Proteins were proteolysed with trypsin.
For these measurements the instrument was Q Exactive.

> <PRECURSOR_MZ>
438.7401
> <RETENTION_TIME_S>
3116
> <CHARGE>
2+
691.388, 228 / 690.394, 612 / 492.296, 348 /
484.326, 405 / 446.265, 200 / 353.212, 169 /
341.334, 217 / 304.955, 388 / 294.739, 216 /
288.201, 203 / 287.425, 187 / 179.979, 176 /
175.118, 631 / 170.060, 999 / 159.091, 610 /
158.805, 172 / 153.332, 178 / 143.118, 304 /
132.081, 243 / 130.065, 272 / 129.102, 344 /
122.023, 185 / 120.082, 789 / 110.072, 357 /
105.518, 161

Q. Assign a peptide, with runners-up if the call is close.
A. WPTFGIR - 0.98

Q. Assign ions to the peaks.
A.
imm(F) 120.08
imm(W) 159.09
y1 175.12
y2 288.20
y4 492.30
y6 690.39

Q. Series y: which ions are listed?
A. y1, y2, y4 and y6.